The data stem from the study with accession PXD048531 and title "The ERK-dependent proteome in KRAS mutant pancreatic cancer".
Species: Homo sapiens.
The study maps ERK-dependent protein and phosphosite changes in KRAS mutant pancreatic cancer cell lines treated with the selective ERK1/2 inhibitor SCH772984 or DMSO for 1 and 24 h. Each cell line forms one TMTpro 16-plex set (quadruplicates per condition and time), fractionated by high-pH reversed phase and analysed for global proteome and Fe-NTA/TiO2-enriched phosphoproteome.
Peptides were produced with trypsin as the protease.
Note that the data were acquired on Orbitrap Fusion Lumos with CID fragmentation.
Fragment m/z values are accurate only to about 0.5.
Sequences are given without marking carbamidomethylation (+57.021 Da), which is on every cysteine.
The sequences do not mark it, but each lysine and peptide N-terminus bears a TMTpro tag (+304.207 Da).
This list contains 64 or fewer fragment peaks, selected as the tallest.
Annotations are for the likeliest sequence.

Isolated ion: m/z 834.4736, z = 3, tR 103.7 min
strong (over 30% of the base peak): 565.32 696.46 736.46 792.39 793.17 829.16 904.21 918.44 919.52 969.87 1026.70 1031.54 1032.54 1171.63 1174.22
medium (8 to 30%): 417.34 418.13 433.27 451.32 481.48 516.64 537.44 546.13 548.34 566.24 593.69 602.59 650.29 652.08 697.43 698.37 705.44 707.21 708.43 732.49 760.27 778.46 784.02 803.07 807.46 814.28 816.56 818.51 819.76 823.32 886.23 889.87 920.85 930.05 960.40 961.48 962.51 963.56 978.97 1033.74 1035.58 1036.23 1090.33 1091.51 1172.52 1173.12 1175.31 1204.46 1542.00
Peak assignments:
y1 +K: 451.32
y2 +N: 565.32
y3 +M: 696.46
y4²⁺ +H: 417.34
y6 +GA: 961.48
y6²⁺: 481.48
y7 +E: 1090.33
y12²⁺: 792.39
y16²⁺: 978.97
b4: 732.49
b6 +AD: 918.44
b7 +L: 1031.54
y2-NH3: 548.34
b1 or y1-H2O: 433.27
b2 or y7²⁺: 546.13
y2 isotope: 566.24
y3 isotope: 697.43
Assignment: QISVADLPGLIEGAHMNK (prob. 0.99)
PTMs: only the fixed ones
Formula: C98[13C]14H187N25[15N]4O32S
Bond coverage: 10 of 17
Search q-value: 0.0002
Observed mass: 2500.399 Da
Residues the ladder does not order: Q1-I2, S3-V4, A5-D6, P8-I11, G13-A14